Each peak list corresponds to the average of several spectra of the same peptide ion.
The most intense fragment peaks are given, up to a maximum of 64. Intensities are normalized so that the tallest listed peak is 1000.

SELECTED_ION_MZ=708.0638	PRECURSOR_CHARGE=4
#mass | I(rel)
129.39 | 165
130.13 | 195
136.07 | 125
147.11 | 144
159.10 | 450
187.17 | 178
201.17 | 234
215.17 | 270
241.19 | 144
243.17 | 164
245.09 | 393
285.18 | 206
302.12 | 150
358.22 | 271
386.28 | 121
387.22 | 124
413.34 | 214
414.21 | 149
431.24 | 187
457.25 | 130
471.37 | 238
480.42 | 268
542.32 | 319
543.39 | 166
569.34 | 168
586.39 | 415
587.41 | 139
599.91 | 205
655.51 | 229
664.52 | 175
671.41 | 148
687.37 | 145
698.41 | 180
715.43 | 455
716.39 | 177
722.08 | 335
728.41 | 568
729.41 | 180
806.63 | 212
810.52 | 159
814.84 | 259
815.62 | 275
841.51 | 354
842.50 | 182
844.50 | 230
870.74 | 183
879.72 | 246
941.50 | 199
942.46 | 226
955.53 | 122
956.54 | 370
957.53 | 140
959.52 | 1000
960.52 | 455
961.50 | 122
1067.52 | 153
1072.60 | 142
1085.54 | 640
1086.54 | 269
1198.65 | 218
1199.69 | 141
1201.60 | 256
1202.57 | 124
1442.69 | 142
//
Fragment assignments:
147.11	y(1) +K
542.32	y(4) +HEE
671.41	y(5) +E
728.41	y(6) +G
841.51	y(7) +L
956.54	y(8) +D
1085.54	y(9) +E
1198.65	y(10) +I
599.91	y(10)^2+
664.52	y(11)^2+ +E
1442.69	y(12) +D
722.08	y(12)^2+
814.84	y(13)^2+ +W
879.72	y(14)^2+ +E
285.18	b(2) +QR
386.28	b(3) +T
457.25	b(4) +A
586.39	b(5) +E
715.43	b(6) +E
844.50	b(7) +E
959.52	b(8) +D
480.42	b(8)^2+
1072.60	b(9) +L
1201.60	b(10) +E
130.13	y(1)-NH3
387.22	y(3)-H2O
1067.52	y(9)-H2O
655.51	y(11)-H2O^2+
569.34	b(5)-NH3
698.41	b(6)-NH3
941.50	b(8)-H2O
942.46	b(8)-NH3
358.22	b(6)^2+ or a(3)
159.10	W immonium
587.41	b(5) isotope
716.39	b(6) isotope
729.41	y(6) isotope
842.50	y(7) isotope
957.53	y(8) isotope
960.52	b(8) isotope
1086.54	y(9) isotope
1199.69	y(10) isotope
1202.57	b(10) isotope
Top candidate: QRTAEEEDLEWDEIEDLGEHEEK
Chance of being right: 98%
PTMs: none
Calculated mass: 2828.2261 Da
Matched intensity: 74%
Backbone bonds with an ion: 19 of 22
Order not fixed by the main ion series: Q1-R2, H20-E22

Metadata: Taxonomy: Zea mays. The technique used to fragment the peptides was HCD. Expect fragment mass errors of up to 0.5 m/z.